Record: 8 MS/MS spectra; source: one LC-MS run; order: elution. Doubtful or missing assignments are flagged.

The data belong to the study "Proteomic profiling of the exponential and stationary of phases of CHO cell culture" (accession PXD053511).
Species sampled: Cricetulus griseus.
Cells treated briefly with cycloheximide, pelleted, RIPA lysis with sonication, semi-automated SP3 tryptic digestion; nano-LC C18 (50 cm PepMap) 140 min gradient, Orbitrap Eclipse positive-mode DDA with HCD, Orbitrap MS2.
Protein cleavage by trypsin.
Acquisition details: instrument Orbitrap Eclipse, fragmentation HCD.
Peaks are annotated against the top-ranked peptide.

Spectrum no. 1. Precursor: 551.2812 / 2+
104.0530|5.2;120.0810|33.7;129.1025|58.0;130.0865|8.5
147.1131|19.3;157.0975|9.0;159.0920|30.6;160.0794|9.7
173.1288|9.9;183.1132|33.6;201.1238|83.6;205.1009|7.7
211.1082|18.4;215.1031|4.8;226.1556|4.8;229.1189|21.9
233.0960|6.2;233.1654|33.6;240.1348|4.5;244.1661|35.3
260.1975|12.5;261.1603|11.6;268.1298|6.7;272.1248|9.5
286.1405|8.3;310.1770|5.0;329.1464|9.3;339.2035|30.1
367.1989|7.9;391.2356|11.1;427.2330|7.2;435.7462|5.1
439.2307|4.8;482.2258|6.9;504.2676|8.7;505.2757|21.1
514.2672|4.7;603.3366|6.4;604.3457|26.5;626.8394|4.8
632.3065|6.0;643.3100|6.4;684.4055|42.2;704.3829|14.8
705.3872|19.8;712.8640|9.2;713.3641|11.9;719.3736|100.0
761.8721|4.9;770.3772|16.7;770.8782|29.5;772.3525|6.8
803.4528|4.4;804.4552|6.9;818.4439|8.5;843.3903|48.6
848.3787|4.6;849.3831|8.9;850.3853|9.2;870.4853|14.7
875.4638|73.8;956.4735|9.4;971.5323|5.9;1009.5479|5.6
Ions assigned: y1+ = 147.1131, y2+ = 244.1661, b6+ = 514.2672, y1-H2O+ = 129.1025, y1-NH3+ = 130.0865, y2-H2O+ = 226.1556, y5-NH3++ = 286.1405, b2-NH3+ = 183.1132
Top hit: KAAGDASQEPK, probable
Bonds covered: 3 of 10 | Neutral mass: 1100.548 Da
Looks chimeric with: IDGDKDGFVTVDELK, charge 3, m/z 550.95; its peaks: b2+ = 229.1189, y2+ = 260.1975, y4+ = 504.2676, y5+ = 603.3366, y6+ = 704.3829, y7+ = 803.4528, b8+ = 848.3787

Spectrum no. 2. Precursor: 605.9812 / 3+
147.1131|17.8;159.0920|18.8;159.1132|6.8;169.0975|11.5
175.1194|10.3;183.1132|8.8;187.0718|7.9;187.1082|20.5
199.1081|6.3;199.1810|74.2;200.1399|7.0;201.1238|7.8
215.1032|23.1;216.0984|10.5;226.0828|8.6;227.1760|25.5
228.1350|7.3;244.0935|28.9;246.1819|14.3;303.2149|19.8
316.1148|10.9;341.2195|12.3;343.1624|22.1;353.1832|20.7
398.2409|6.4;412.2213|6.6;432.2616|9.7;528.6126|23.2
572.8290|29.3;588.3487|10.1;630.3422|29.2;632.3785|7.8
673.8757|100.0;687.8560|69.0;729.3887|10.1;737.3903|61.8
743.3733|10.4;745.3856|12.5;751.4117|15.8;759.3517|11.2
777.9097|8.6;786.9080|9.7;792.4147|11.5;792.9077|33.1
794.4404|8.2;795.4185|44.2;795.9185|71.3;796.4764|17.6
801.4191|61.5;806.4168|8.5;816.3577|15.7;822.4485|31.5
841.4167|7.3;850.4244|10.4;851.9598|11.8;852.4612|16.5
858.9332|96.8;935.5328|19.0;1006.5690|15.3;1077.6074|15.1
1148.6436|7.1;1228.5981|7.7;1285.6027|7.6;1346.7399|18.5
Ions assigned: y1+ = 147.1131, y2+ = 246.1819, y3+ = 432.2616, y5+ = 632.3785, y10++ = 572.8290, y11++ = 630.3422, y12++ = 687.8560, y13++ = 737.3903, y14++ = 801.4191, y15++ = 858.9332, b2+ = 215.1032, b3+ = 343.1624, y14-H2O++ = 792.4147, y14-NH3++ = 792.9077, y15-NH3++ = 850.4244, a2+ = 187.1082, W immonium = 159.0920
Top hit: VDQVDDGREGLSLWVK, confident
Bonds covered: 10 of 15 | Neutral mass: 1814.922 Da

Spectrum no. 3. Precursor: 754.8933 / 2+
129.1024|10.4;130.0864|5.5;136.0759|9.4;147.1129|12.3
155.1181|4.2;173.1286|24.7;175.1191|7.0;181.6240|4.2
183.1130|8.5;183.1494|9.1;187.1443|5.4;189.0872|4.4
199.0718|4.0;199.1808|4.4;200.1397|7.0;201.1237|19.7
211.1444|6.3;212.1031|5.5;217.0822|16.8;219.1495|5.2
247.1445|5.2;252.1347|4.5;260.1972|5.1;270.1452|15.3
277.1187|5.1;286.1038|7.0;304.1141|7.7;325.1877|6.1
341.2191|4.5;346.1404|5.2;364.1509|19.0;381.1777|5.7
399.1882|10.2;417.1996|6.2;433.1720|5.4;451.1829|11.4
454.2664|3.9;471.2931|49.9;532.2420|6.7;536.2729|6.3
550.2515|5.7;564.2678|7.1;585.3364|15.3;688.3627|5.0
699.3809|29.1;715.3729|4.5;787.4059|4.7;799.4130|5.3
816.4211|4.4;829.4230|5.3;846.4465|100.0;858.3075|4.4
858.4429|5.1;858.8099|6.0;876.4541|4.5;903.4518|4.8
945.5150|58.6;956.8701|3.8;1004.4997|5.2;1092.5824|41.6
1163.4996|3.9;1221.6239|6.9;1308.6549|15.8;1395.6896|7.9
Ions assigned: y1+ = 147.1129, y2+ = 260.1972, y4+ = 471.2931, y5+ = 585.3364, y6+ = 699.3809, y7+ = 846.4465, y8+ = 945.5150, y9+ = 1092.5824, y10+ = 1221.6239, y11+ = 1308.6549, y12+ = 1395.6896, b2+ = 201.1237, b4+ = 417.1996, b5+ = 564.2678, y1-H2O+ = 129.1024, y1-NH3+ = 130.0864, y4-NH3+ = 454.2664, y7-NH3+ = 829.4230, b2-H2O+ = 183.1130, b3-H2O+ = 270.1452, b4-H2O+ = 399.1882, a2+ = 173.1286, a5+ = 536.2729, int(SE-CO) = 189.0872, int(SE-H2O) = 199.0718, int(NP) = 212.1031, int(SE) = 217.0822, int(FV-CO) = 219.1495, int(FV) = 247.1445, int(EF) = 277.1187, int(SSE-H2O) = 286.1038, int(SSE) = 304.1141, int(PNI) = 325.1877, int(SEF-H2O) = 346.1404, int(SEF) = 364.1509, int(SSEF) = 451.1829
Top hit: LSSEFVFNNPNIK, confident
Bonds covered: 11 of 12 | Neutral mass: 1507.772 Da

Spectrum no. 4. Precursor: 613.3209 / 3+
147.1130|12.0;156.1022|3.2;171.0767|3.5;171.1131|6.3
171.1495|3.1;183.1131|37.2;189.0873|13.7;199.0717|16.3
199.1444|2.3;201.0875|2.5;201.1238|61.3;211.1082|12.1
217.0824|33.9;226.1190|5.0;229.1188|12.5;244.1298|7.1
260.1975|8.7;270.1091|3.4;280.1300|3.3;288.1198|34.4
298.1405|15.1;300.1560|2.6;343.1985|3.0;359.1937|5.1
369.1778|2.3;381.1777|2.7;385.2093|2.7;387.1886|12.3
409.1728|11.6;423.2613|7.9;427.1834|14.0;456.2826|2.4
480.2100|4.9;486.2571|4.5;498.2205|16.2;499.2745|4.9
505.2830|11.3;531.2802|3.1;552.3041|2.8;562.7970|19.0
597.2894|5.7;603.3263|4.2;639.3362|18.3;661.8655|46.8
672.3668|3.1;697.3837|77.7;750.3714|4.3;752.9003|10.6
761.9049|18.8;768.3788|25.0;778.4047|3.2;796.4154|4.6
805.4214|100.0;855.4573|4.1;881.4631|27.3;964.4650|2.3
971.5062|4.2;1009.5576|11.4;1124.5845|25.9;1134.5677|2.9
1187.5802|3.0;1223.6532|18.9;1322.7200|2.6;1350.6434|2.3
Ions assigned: y1+ = 147.1130, y2+ = 260.1975, y3+ = 423.2613, y4+ = 552.3041, y5+ = 639.3362, y6+ = 768.3788, y7+ = 881.4631, y8+ = 1009.5576, y8++ = 505.2830, y9+ = 1124.5845, y9++ = 562.7970, y10+ = 1223.6532, y11+ = 1322.7200, y11++ = 661.8655, y12++ = 697.3837, y13++ = 761.9049, y14++ = 805.4214, b2+ = 229.1188, y6-H2O+ = 750.3714, y10-H2O++ = 603.3263, y13-H2O++ = 752.9003, y14-H2O++ = 796.4154, b2-H2O+ = 211.1082, b3-H2O+ = 298.1405, b4-H2O+ = 427.1834, b5-H2O+ = 498.2205, b6-H2O+ = 597.2894, a2+ = 201.1238, int(AV) = 171.1131, int(VV-CO) = 171.1495, int(SE-CO) = 189.0873, int(SE-H2O) = 199.0717, int(VV) = 199.1444, int(EA) = 201.0875, int(SE) = 217.0824, int(DK) = 244.1298, int(SEA-H2O) = 270.1091, int(SEA) = 288.1198, int(EAV) = 300.1560, int(VDK) = 343.1985, int(AVVD) = 385.2093, int(VSEA) = 387.1886, int(VDKL) = 456.2826, int(DKLE) = 486.2571
Top hit: EVSEAVVDKLESEYLK, confident
Bonds covered: 14 of 15 | Protein match: Basement membrane-specific heparan sulfate proteoglycan core protein (Hspg2, A0A8C2N3A8) | Neutral mass: 1836.941 Da

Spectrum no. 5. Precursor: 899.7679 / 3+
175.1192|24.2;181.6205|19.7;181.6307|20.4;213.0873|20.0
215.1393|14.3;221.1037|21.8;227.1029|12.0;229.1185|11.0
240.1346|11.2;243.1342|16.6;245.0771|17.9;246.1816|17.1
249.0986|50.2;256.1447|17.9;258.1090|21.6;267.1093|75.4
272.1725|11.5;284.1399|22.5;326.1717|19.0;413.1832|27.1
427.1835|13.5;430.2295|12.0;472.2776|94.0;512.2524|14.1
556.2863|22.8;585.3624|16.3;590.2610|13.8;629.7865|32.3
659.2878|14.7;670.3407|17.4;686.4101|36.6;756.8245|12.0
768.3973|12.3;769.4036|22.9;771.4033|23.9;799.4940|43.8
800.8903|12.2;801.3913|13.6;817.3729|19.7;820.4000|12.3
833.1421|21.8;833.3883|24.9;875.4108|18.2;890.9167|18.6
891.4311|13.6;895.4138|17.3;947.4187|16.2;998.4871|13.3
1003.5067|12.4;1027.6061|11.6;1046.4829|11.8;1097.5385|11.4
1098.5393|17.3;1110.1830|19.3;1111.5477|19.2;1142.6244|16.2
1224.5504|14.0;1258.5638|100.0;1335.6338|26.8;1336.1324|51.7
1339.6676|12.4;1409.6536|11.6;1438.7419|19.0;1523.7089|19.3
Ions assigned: y2+ = 246.1816, y4+ = 472.2776, y5+ = 585.3624, y6+ = 686.4101, y7+ = 799.4940, y9+ = 1027.6061, y10+ = 1142.6244, b3+ = 258.1090, b12+ = 1224.5504
Top hit: ADALTSLHGDDQDSEDEVLTIPEVK, probable
Bonds covered: 9 of 24 | Protein match: Cation-independent mannose-6-phosphate receptor (Igf2r, A0A8C2MX50) | Neutral mass: 2696.282 Da

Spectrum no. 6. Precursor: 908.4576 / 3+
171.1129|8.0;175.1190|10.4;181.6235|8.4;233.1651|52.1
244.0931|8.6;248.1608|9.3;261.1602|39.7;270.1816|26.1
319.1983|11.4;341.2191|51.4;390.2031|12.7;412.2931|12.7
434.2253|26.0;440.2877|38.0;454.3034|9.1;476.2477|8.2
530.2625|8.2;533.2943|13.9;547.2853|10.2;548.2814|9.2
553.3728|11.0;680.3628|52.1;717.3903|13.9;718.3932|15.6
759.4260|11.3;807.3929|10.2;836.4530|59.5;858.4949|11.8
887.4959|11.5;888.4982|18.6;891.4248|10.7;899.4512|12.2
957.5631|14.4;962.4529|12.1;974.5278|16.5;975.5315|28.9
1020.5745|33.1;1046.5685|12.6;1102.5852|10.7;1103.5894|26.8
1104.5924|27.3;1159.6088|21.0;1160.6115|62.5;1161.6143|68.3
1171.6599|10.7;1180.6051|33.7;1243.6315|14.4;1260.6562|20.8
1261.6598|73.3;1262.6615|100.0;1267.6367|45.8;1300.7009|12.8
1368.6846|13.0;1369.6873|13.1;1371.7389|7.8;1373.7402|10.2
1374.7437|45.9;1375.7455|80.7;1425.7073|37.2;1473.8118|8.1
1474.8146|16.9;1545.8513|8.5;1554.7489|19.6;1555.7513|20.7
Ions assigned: y1+ = 175.1190, y7+ = 891.4248, y8+ = 962.4529, y11+ = 1243.6315, y15++ = 807.3929, y13-H2O+ = 1369.6873
Top hit: AQLVSTVDGAPAPEGSPLAAEMQWAAR, possible
Neutral mass: 2722.351 Da
Looks chimeric with: GLVAVITGGASGLGLATAER, charge 2, m/z 907.02; its peaks: b2+ = 171.1129, b3+ = 270.1816, b4+ = 341.2191, b5+ = 440.2877, y4+ = 476.2477, y5+ = 547.2853, b6+ = 553.3728, y7+ = 717.3903, y9+ = 887.4959, y10+ = 974.5278, y12+ = 1102.5852, y13+ = 1159.6088, y14+ = 1260.6562, y15+ = 1373.7402

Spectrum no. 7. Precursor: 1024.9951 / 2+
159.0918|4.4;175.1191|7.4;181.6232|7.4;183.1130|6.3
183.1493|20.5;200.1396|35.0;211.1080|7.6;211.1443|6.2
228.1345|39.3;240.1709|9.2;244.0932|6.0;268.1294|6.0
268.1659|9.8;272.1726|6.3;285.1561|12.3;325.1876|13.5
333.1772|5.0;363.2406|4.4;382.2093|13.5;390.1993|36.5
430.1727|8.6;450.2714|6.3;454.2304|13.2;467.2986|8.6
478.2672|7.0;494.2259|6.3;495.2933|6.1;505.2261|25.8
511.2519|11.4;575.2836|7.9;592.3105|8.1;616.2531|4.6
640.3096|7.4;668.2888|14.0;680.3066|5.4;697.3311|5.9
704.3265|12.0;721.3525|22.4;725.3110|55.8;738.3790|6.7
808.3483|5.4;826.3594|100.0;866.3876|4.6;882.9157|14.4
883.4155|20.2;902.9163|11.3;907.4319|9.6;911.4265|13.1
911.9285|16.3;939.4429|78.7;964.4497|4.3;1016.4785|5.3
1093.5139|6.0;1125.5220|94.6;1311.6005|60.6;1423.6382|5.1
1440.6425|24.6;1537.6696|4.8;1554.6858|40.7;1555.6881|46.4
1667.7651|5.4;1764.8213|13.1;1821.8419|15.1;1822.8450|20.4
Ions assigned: y3+ = 333.1772, y4+ = 390.1993, y5+ = 505.2261, y6+ = 668.2888, y7+ = 725.3110, y8+ = 826.3594, y9+ = 939.4429, y10+ = 1125.5220, y11+ = 1311.6005, y12+ = 1440.6425, y13+ = 1554.6858, y14+ = 1667.7651, y15+ = 1764.8213, y15++ = 882.9157, y16+ = 1821.8419, y16++ = 911.4265, b2+ = 228.1345, b3+ = 285.1561, b4+ = 382.2093, b5+ = 495.2933, b7+ = 738.3790, y8-H2O+ = 808.3483, y13-NH3+ = 1537.6696, y16-NH3++ = 902.9163, b2-NH3+ = 211.1080, b3-NH3+ = 268.1294, b5-NH3+ = 478.2672, b6-NH3+ = 592.3105, b7-NH3+ = 721.3525, b8-NH3+ = 907.4319, b9-NH3+ = 1093.5139, a2+ = 200.1396, a5+ = 467.2986, precursor-NH3++ = 1016.4785, int(PI-CO) = 183.1493, int(PI) = 211.1443, int(NE) = 244.0932, int(LGP) = 268.1659, int(PIN) = 325.1876, int(NEW) = 430.1727, int(PINE) = 454.2304, int(NEWW) = 616.2531, int(PINEW) = 640.3096, W immonium = 159.0918, y15++ iso1 = 883.4155, y16++ iso1 = 911.9285, y13+ iso1 = 1555.6881, y16+ iso1 = 1822.8450
Top hit: NLGPINEWWITGYDGGEK, confident
Bonds covered: 14 of 17 | Neutral mass: 2047.976 Da

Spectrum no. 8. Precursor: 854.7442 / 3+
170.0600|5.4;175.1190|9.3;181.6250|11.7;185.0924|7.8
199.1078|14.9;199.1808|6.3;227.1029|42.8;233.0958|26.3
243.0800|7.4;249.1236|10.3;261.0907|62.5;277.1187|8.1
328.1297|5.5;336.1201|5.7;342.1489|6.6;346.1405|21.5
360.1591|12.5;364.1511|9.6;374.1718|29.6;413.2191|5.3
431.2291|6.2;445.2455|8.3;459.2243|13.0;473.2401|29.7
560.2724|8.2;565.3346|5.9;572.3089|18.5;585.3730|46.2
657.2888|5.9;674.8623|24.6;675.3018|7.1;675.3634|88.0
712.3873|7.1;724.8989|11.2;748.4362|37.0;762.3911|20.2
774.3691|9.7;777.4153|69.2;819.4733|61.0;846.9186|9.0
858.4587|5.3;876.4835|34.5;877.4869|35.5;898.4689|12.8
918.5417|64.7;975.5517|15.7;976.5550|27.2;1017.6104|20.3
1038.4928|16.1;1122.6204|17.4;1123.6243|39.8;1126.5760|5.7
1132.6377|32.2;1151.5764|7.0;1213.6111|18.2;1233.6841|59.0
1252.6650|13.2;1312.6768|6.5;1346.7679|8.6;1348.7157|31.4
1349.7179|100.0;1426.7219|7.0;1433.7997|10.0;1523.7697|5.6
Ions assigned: y9+ = 1038.4928, y10+ = 1151.5764, b8+ = 858.4587, b9-NH3+ = 898.4689, a2+ = 199.1808
Top hit: ILQSSSEIGYDAM(+15.99)LGDFVNMVEK, possible
Neutral mass: 2561.211 Da
Looks chimeric with: EMVPEFVVPDLTGFK, charge 2, m/z 854.44; its peaks: b2+ = 261.0907, b3+ = 360.1591, y5+ = 565.3346, y7+ = 777.4153, y8+ = 876.4835, y9+ = 975.5517, y10+ = 1122.6204, y12+ = 1348.7157